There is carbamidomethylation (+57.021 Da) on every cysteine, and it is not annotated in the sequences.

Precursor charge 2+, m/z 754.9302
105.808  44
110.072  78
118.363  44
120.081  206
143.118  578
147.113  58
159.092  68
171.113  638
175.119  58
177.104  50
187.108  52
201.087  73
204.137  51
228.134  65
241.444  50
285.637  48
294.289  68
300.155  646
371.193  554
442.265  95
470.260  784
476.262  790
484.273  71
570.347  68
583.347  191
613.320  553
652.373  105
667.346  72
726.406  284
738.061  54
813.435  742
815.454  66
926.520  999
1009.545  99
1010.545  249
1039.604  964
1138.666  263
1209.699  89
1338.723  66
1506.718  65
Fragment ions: 110.07: imm(H); 120.08: imm(F); 143.12: a(2); 171.11: b(2); 175.12: y(1); 201.09: internal-EA; 300.16: b(3); 371.19: b(4); 442.27: a(5); 470.26: b(5); 476.26: y(4); 583.35: b(6); 613.32: y(5); 726.41: y(6); 813.44: y(7); 926.52: y(8); 1039.60: y(9); 1138.67: y(10); 1209.70: y(11)
Best hit: GIEAVLLSLHPGFR
Estimated probability: 99%
Modified residues: none; Elemental formula: C70H113N19O18; Theoretical neutral mass: 1507.8511 Da; Share of listed intensity explained: 85%; Backbone bonds with an ion: 10 of 13; Residues whose order the peaks leave open: G1-I2, P11-F13

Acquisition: In terms of species, the sample is from Homo sapiens. Sample details: run type: fraction series; strain: Hep3B; material: cells; health: hepatocellular carcinoma; method: Q Exactive, data-dependent LC-MS/MS; fraction: fraction 21. The data were collected using HCD fragmentation.